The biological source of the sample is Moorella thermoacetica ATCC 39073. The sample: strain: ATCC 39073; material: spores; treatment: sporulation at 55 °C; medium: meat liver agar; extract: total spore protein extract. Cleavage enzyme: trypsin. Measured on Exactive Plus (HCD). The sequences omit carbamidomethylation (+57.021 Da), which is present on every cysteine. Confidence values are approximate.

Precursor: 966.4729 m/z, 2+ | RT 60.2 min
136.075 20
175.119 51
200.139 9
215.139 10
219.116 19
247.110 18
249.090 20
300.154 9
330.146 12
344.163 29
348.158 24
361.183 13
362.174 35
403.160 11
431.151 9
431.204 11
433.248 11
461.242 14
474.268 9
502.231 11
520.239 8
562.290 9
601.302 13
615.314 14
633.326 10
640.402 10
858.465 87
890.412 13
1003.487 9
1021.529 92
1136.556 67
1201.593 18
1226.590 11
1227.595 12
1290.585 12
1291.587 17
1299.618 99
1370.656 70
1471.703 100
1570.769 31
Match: ITM(+15.99)VTAYDYPSSLLADR (0.99)
Mods: oxidation on M3
Molecular formula: C85H134N20O29S
Calculated mass: 1930.9346 Da
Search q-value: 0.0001
Stretches of unproven order: I1-T2, P10-L13, A15-D16
Annotation: 175.119 is y1 | 361.183 is y3 | 474.268 is y4 | 858.465 is y8 | 1021.529 is y9 | 1136.556 is y10 | 1299.618 is y11 | 1370.656 is y12 | 1471.703 is y13 | 1570.769 is y14 | 215.139 is b2 | 362.174 is b3 | 461.242 is b4 | 562.290 is b5 | 633.326 is b6 | 344.163 is b3-H2O | 615.314 is b6-H2O | 433.248 is a4 | 219.116 is internal-M(+15.99)V-CO | 247.110 is internal-M(+15.99)V | 249.090 is internal-TM(+15.99) | 300.154 is internal-LAD | 330.146 is internal-TM(+15.99)V-H2O | 348.158 is internal-TM(+15.99)V | 136.075 is immonium Y